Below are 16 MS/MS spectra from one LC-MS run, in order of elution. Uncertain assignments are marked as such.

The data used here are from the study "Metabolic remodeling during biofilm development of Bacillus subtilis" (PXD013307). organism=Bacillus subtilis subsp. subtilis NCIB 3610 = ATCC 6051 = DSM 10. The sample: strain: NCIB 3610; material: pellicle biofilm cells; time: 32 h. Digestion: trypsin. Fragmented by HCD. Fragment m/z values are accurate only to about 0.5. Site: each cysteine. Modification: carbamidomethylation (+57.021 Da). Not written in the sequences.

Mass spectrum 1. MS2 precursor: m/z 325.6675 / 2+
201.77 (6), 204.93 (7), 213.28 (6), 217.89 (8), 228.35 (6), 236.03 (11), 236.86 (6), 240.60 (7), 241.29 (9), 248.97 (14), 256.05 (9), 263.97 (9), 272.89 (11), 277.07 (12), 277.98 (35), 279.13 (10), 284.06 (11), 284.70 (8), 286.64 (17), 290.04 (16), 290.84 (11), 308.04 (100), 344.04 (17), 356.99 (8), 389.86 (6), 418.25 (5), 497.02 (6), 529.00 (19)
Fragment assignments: nothing assigned
First choice: not identified
Measured neutral mass: 649.320 Da

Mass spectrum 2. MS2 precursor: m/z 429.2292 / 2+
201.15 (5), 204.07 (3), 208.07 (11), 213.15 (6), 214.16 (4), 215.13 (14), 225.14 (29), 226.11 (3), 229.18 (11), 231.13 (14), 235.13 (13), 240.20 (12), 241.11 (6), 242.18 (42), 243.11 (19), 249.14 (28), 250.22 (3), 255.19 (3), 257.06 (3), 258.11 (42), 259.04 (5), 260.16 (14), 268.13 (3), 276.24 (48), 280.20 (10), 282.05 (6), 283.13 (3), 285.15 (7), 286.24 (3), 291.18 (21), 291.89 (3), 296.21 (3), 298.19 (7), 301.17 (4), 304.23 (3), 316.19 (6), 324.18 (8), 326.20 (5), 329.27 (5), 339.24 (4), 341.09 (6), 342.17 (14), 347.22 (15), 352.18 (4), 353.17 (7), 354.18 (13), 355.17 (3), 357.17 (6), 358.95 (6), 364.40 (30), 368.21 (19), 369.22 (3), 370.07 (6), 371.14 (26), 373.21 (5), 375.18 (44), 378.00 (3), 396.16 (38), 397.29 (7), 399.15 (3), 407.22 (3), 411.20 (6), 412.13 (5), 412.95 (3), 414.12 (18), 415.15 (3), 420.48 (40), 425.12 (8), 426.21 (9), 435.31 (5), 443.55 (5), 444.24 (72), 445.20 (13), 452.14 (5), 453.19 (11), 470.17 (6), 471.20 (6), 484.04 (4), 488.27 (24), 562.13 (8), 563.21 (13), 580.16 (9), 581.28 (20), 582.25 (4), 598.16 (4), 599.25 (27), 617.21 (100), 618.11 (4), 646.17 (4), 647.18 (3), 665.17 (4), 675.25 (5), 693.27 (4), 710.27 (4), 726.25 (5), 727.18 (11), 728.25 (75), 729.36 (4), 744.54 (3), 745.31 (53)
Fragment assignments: 260.16 (y2 +LK); 347.22 (y3 +S); 444.24 (y4 +P); 581.28 (y5 +H); 291.18 (y5^2); 728.25 (y6 +F); 414.12 (b3 +EFH); 598.16 (b5 +PS); 242.18 (y2-H2O); 426.21 (y4-H2O); 396.16 (b3-H2O); 580.16 (b5-H2O); 693.27 (b6-H2O); 249.14 (a2); 420.48 (precursor-H2O^2); 397.29 (b3-H2O iso1); 415.15 (b3 iso1); 445.20 (y4 iso1); 582.25 (y5 iso1); 729.36 (y6 iso1)
First choice: EFHPSLK
Certainty: 85%
Next best: something unlisted [15%]
Formula: C40H60N10O11
Protein: Asparagine synthetase [glutamine-hydrolyzing] 1 (asnB, P54420)
Measured neutral mass: 856.444 Da
Order taken from the database: L6-K7

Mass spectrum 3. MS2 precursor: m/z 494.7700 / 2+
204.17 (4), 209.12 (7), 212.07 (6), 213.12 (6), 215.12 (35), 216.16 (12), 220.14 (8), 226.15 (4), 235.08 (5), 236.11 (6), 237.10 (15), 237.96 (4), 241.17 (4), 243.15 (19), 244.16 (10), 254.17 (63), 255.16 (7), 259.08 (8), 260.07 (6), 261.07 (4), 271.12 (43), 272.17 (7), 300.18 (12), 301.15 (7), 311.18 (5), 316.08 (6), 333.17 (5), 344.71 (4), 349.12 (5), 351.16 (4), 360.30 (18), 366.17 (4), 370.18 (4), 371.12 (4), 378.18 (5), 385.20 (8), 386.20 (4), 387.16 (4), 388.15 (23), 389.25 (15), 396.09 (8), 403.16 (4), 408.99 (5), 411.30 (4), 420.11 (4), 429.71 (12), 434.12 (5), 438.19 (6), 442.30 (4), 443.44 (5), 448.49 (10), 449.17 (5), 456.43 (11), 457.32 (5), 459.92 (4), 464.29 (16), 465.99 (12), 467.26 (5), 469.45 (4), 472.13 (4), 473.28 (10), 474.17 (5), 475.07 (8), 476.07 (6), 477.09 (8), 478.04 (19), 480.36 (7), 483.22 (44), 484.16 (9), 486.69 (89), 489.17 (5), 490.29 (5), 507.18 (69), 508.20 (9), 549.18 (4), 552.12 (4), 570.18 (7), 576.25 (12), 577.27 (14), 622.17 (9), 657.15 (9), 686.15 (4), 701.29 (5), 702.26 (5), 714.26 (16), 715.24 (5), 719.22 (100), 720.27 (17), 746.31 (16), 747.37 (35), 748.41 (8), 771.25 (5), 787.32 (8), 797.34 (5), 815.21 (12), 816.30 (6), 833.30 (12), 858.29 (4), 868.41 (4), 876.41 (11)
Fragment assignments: 204.17 (y2 +GK); 388.15 (y4 +PS); 475.07 (y5 +S); 576.25 (y6 +T); 746.31 (y8 +GI); 243.15 (b2 +LE); 300.18 (b3 +G); 370.18 (y4-H2O); 215.12 (a2); 385.20 (a4); 486.69 (precursor-NH3^2)
First choice: LEGITSPSGK
Certainty: 80%
Next best: something unlisted [20%]
Measured neutral mass: 987.525 Da

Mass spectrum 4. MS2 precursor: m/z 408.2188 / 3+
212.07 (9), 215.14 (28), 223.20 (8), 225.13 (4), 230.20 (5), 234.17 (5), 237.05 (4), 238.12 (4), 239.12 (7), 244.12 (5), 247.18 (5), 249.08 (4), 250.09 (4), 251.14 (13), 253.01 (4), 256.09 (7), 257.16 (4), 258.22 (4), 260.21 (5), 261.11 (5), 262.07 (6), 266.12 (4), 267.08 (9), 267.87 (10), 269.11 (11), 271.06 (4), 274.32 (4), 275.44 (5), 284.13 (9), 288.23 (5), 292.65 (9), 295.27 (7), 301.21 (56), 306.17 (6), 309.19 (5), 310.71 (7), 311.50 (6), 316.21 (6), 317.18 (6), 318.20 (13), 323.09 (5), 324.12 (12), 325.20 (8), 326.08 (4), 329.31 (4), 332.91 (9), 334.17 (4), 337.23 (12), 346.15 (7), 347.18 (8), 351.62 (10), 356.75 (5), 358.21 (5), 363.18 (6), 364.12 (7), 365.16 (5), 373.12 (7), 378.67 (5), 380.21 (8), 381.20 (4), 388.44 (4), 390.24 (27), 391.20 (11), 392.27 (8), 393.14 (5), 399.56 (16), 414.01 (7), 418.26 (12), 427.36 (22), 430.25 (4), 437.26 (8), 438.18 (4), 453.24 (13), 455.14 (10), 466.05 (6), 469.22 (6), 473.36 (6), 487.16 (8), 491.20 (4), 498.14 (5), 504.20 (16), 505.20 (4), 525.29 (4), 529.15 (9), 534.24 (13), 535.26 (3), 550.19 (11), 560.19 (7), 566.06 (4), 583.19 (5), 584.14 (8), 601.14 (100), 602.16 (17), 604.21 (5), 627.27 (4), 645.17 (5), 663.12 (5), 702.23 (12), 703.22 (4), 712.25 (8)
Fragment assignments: nothing assigned
First choice: not identified
Measured neutral mass: 1221.635 Da

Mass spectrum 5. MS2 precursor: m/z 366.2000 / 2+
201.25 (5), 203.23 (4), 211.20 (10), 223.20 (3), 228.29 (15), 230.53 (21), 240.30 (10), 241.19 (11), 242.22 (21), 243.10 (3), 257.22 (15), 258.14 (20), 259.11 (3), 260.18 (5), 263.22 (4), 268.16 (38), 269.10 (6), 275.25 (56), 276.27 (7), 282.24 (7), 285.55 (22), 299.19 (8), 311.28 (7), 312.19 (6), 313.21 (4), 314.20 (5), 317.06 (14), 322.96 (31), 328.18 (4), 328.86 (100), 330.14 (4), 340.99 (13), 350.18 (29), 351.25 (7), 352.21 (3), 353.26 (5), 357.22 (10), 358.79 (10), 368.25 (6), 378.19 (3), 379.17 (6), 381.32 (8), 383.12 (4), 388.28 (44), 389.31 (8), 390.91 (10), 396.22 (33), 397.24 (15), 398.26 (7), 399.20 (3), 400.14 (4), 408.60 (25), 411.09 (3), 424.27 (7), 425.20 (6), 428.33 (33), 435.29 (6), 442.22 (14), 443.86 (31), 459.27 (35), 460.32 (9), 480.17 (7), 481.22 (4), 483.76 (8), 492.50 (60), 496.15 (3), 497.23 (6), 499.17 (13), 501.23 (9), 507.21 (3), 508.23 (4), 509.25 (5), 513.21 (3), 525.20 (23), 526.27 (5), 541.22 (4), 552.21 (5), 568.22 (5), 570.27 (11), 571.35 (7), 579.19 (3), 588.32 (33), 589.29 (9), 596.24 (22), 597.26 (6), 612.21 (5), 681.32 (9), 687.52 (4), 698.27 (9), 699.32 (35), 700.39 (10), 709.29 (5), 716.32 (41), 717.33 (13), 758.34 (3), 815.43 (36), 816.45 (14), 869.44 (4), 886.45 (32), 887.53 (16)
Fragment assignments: nothing assigned
First choice: no confident match
Measured neutral mass: 730.385 Da

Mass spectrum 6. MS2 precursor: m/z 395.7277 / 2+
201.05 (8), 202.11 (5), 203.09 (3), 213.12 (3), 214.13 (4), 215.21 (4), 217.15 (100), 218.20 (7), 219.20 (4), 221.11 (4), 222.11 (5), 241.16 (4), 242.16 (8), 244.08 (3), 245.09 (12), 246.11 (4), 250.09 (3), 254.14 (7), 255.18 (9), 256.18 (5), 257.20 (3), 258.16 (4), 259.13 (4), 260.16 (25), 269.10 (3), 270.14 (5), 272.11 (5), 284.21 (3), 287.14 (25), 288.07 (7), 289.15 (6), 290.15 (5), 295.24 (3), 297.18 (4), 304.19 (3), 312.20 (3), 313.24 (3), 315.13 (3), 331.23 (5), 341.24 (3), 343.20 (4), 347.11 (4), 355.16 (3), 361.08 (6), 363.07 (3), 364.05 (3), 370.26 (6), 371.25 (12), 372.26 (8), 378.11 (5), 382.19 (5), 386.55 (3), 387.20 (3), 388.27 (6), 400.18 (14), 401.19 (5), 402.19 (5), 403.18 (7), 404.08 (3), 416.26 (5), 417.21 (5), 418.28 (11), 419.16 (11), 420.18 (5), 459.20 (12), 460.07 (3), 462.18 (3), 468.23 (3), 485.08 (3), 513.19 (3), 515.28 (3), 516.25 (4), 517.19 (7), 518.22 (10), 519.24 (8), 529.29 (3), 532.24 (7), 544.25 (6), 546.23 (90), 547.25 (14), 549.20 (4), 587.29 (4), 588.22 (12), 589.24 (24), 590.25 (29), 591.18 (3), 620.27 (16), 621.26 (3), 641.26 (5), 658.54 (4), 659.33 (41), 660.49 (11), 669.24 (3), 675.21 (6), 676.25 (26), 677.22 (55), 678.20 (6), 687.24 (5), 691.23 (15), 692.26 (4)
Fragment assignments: 260.16 (y2 +LK); 388.27 (y3 +Q); 459.20 (y4 +A); 546.23 (y5 +S); 659.33 (y6 +L); 245.09 (b2 +ML); 403.18 (b4 +SA); 371.25 (y3-NH3); 513.19 (b5-H2O); 217.15 (a2); 460.07 (y4 iso1); 547.25 (y5 iso1); 660.49 (y6 iso1)
First choice: MLSAQLK
Certainty: 80%
Next best: something unlisted [20%]
Measured neutral mass: 789.441 Da

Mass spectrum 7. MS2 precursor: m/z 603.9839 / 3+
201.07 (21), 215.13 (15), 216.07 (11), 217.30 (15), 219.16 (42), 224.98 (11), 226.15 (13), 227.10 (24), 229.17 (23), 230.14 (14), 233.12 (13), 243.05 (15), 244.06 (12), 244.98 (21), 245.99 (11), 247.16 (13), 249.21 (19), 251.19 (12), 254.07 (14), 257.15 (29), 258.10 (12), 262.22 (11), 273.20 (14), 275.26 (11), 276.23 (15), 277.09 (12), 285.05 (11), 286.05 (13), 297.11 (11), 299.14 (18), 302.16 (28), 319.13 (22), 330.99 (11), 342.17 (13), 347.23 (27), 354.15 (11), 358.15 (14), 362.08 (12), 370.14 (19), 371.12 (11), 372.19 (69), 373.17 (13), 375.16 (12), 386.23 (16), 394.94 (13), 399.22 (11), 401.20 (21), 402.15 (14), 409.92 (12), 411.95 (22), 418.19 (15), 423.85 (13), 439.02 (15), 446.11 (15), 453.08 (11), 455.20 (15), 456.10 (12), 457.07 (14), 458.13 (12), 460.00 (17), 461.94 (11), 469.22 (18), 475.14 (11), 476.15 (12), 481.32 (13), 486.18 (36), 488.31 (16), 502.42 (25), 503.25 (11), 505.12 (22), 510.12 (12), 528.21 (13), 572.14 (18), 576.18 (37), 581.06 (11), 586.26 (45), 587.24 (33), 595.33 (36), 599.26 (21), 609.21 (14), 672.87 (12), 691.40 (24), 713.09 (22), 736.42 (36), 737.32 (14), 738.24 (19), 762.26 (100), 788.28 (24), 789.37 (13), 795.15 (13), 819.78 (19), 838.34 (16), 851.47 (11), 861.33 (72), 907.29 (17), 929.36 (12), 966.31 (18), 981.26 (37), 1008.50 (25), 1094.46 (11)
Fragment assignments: nothing assigned
First choice: none found
Measured neutral mass: 1808.930 Da

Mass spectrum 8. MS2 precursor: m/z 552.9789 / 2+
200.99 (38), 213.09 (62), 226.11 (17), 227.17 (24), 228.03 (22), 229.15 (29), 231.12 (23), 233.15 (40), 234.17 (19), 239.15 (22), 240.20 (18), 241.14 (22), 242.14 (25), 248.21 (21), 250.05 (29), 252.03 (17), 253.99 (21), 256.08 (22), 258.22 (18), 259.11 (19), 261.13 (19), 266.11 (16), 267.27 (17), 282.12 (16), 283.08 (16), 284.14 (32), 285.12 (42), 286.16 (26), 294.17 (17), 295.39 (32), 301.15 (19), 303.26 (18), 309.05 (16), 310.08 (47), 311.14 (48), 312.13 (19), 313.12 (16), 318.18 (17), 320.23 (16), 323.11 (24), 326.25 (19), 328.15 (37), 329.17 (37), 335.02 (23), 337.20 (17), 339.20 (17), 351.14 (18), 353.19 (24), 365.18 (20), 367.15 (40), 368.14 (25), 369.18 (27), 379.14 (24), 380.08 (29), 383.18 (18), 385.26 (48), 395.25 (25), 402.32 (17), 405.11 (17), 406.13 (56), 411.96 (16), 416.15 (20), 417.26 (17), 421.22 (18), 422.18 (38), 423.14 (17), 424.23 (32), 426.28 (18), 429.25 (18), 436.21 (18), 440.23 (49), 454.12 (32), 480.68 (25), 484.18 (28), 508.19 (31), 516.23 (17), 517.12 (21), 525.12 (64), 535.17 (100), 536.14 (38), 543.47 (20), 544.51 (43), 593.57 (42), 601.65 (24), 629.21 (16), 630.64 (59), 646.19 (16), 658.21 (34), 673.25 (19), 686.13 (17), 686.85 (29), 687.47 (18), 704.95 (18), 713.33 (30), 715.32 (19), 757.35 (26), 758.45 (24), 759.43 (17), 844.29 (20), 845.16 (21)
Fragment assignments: nothing assigned
First choice: unassigned
Measured neutral mass: 1103.943 Da

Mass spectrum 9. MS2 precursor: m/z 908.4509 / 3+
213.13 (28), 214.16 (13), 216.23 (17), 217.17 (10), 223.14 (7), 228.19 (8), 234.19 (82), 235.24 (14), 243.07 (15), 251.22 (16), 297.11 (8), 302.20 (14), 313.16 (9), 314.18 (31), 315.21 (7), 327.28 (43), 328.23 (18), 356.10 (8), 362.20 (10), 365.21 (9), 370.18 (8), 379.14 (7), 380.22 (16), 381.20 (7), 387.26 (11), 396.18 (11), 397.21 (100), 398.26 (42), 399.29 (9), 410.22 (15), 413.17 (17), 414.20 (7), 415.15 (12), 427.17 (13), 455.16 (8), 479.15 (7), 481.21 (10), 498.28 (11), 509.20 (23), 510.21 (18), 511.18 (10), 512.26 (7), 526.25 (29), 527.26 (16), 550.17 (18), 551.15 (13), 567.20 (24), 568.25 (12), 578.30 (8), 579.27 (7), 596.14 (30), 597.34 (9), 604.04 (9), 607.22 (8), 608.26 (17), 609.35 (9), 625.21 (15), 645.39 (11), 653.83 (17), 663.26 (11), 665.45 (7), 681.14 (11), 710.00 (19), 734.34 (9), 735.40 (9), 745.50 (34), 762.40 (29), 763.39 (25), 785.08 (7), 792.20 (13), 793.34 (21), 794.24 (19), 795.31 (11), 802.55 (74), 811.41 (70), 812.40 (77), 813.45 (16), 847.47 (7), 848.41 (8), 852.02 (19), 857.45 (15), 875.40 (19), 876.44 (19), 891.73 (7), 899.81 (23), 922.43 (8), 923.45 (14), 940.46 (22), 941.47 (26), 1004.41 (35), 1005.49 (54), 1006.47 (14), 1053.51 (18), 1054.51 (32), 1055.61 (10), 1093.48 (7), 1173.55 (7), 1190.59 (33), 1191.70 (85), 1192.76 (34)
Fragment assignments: nothing assigned
First choice: unknown
Measured neutral mass: 2722.331 Da

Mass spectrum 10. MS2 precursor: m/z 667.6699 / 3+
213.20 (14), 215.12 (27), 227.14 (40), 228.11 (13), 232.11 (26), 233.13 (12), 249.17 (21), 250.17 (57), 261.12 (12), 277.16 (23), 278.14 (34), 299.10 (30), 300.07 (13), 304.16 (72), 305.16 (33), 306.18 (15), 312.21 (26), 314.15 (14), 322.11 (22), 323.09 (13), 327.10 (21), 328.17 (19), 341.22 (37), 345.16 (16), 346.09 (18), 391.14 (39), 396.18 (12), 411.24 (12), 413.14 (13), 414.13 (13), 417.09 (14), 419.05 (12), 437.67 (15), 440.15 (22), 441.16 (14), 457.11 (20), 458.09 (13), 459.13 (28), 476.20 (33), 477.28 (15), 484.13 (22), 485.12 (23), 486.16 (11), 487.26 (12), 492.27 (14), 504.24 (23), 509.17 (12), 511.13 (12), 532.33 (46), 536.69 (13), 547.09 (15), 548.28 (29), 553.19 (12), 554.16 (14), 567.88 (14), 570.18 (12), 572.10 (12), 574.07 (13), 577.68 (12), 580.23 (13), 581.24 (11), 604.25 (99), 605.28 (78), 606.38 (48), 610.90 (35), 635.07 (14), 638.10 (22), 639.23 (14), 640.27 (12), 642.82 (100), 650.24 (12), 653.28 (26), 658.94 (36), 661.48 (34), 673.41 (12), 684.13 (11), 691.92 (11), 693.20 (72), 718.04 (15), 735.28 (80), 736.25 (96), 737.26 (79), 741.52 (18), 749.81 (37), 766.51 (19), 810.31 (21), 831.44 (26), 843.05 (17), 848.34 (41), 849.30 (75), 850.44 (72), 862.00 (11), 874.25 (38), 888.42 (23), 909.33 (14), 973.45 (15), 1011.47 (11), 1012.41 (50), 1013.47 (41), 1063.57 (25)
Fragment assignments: nothing assigned
First choice: unknown
Measured neutral mass: 1999.988 Da

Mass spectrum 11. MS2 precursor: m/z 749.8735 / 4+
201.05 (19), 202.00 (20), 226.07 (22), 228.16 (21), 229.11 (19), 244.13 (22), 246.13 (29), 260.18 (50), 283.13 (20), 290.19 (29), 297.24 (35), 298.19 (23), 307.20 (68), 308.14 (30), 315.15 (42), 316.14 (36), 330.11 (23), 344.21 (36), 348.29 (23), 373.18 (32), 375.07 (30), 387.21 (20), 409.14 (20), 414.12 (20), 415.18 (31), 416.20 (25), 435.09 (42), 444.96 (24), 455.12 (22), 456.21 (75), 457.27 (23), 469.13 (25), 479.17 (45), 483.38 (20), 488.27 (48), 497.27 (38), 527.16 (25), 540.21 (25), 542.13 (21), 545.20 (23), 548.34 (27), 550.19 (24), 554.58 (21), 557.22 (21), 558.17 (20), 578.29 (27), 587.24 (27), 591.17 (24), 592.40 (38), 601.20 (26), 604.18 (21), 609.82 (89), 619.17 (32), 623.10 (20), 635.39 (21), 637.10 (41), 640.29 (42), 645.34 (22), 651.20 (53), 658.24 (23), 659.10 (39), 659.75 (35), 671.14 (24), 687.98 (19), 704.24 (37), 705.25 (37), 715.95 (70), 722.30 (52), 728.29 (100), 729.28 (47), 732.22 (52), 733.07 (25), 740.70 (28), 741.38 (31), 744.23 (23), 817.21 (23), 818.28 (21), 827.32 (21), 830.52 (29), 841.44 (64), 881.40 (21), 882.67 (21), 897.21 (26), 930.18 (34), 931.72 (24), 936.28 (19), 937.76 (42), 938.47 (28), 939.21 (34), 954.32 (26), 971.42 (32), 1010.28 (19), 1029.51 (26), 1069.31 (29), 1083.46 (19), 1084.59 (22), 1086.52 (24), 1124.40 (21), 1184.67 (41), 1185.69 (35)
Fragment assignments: 246.13 (y2 +VK); 604.18 (y5 +NED); 687.98 (y12^2); 830.52 (y15^2 +GDI); 937.76 (y17^2 +LT); 1124.40 (y20^2 +FLL); 373.18 (b3 +RES); 488.27 (b4 +D); 635.39 (b5 +F); 897.21 (b7 +DF); 1010.28 (b8 +L); 228.16 (y2-H2O); 587.24 (y5-NH3)
First choice: RESDFDFLLLTGDIAHKGDVYNEDVK
Certainty: 80%
Next best: something unlisted [20%]
Measured neutral mass: 2995.465 Da

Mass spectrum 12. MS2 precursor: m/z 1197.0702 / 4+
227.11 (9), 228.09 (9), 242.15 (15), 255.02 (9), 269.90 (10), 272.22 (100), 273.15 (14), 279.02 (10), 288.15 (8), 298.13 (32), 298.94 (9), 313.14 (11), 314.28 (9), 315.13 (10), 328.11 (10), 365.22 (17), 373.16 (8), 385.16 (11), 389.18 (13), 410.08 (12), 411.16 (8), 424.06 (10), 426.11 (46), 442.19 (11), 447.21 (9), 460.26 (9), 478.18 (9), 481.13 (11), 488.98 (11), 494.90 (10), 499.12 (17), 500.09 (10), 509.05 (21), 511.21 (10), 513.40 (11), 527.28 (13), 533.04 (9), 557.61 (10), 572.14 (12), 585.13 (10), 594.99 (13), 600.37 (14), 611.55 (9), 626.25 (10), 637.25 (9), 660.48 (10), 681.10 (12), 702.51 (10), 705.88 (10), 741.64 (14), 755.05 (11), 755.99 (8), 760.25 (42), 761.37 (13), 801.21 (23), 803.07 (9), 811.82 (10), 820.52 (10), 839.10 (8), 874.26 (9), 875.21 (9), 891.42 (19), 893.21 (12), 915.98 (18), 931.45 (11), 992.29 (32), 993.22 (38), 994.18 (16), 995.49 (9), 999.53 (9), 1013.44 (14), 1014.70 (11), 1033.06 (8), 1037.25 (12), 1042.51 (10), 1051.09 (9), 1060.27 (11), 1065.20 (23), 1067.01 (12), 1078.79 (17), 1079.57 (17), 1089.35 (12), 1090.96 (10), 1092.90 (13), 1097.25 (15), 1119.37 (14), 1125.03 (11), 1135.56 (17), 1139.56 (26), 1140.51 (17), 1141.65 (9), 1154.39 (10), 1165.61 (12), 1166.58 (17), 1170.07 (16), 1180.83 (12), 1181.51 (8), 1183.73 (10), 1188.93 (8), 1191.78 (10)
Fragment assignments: nothing assigned
First choice: unknown
Measured neutral mass: 4784.252 Da

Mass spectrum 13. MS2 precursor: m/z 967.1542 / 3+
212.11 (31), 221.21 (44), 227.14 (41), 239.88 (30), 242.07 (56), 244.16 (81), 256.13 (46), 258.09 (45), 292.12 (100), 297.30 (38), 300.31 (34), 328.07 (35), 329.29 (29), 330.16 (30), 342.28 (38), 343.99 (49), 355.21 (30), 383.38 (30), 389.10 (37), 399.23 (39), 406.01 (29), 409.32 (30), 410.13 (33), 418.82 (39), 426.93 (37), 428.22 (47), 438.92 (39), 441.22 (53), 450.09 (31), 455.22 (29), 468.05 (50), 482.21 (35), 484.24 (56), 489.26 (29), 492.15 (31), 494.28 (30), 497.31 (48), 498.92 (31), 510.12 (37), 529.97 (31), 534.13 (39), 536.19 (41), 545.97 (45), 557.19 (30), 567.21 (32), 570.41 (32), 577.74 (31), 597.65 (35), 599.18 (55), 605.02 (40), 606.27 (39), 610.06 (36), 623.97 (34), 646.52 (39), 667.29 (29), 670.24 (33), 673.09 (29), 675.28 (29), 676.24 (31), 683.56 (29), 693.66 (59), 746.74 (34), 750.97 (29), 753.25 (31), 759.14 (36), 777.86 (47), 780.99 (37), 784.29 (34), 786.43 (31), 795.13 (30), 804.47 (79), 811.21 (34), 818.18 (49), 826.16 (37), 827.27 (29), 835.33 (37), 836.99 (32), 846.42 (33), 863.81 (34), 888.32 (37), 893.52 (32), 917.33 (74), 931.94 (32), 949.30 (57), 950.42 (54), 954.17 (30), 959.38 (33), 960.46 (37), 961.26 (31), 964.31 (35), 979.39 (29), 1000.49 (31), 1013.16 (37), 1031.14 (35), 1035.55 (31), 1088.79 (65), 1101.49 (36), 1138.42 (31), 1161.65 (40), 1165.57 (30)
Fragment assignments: nothing assigned
First choice: no reliable match
Measured neutral mass: 2898.441 Da

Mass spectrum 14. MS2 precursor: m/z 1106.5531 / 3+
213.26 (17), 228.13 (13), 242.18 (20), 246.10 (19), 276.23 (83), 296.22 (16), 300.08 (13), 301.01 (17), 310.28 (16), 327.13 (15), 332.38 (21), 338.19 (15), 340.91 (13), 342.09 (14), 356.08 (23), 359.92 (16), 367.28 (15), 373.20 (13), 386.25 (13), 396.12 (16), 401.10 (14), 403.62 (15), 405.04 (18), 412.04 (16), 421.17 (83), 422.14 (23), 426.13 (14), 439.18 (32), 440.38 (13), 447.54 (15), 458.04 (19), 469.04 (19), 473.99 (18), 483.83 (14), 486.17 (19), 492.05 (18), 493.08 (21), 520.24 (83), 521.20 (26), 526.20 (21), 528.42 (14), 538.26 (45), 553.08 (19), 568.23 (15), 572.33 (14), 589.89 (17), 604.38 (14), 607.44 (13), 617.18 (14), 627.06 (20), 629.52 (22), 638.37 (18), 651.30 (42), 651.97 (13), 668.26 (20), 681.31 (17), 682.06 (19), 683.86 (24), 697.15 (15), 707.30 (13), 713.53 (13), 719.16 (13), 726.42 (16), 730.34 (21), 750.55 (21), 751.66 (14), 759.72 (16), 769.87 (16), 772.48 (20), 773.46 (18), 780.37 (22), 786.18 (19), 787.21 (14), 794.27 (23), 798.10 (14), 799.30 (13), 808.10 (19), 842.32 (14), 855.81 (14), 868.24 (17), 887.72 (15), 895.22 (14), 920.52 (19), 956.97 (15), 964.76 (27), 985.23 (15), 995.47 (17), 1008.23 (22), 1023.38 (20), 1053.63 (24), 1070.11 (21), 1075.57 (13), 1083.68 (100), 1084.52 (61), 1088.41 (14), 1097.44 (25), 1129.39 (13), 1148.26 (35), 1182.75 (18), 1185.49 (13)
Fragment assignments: nothing assigned
First choice: no reliable match
Measured neutral mass: 3316.637 Da

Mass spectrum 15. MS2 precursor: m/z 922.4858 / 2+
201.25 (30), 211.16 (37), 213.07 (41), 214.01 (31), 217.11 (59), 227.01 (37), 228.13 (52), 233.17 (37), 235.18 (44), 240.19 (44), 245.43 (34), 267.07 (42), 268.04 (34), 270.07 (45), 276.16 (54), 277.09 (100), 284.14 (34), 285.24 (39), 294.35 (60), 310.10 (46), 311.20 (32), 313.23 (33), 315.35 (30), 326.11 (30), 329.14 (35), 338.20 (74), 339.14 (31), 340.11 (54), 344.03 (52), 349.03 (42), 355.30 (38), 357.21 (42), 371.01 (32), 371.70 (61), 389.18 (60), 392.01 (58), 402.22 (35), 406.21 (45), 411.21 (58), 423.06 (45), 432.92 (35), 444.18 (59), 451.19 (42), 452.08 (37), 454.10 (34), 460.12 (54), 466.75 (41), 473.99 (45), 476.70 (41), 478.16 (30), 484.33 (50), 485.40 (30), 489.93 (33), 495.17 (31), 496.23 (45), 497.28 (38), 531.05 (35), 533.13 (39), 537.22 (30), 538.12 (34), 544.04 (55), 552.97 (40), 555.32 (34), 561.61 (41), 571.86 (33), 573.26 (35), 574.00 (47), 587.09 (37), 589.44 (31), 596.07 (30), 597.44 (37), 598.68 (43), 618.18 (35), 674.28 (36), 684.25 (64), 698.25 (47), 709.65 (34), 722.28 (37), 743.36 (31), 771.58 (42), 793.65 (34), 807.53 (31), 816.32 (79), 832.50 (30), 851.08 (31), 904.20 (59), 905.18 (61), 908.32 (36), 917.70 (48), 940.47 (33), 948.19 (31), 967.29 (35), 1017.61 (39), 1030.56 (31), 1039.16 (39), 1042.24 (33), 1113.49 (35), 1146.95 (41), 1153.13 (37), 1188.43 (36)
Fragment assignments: nothing assigned
First choice: not identified
Measured neutral mass: 1842.957 Da

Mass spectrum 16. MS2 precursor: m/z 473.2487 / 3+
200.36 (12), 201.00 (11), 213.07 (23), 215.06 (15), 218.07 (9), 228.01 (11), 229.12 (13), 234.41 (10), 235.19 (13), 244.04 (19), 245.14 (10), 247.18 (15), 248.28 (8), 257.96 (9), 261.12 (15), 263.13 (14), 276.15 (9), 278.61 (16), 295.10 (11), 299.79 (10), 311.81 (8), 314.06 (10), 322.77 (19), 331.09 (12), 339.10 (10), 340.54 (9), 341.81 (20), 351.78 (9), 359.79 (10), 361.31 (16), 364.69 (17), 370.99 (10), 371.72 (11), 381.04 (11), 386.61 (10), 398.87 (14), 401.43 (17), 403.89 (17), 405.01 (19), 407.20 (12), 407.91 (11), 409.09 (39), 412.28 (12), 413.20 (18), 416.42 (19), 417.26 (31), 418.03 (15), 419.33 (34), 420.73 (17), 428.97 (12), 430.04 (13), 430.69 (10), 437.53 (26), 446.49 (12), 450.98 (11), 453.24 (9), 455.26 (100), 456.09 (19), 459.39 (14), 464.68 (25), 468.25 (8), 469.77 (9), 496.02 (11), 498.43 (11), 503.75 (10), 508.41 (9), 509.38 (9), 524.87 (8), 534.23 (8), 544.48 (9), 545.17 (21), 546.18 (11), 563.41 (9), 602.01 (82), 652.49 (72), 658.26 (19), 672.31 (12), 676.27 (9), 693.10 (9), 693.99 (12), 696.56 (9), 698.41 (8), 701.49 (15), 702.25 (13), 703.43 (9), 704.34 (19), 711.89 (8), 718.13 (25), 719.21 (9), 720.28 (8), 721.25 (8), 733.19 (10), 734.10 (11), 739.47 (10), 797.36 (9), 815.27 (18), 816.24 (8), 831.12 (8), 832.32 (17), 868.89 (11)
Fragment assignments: nothing assigned
First choice: no reliable match
Measured neutral mass: 1416.724 Da